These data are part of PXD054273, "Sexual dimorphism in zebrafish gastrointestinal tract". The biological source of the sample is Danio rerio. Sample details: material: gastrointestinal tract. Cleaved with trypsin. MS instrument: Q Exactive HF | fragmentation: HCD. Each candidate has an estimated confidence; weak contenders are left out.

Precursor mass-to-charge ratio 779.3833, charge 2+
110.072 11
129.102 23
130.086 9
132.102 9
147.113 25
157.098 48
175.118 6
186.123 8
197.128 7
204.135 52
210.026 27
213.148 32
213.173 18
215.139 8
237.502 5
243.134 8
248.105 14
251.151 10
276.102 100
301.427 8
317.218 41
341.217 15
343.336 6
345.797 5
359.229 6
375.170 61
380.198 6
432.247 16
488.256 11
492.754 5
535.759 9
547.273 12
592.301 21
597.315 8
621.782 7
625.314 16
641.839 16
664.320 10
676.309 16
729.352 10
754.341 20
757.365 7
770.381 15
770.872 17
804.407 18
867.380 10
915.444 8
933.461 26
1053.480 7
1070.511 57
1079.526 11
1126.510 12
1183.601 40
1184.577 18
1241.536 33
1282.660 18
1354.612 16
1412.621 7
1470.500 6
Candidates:
#1 (carb)-TMVIHEKEDDLGK | good
Precursor error: +1.0 ppm
Intensity explained: 72%
Bond coverage: 11 of 12
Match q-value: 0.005
Protein match: Superoxide dismutase [Cu-Zn] (sod1, O73872)
Species: Danio rerio
Neutral mass: 1556.752 Da
Order not fixed by the main ion series: T1-M2
Annotated peaks: imm. H 110.072, y1-H2O 129.102, y1-NH3 130.086, y1 147.113, y2-H2O 186.123, y2 204.135, a2 248.105, internal IH 251.151, b2 276.102, y3 317.218, b3 375.170, y4 432.247, b4 488.256, y9^2 535.759, y5 547.273, y10^2 592.301, a5 597.315, b5 625.314, y11^2 641.839, y6 676.309, b6 754.341, prec-H2O^2 770.381, prec-NH3^2 770.872, y7 804.407, y8-H2O 915.444, y8 933.461, y9-NH3 1053.480, y9 1070.511, b9 1126.510, y10 1183.601, b10 1241.536, y11 1282.660, b11 1354.612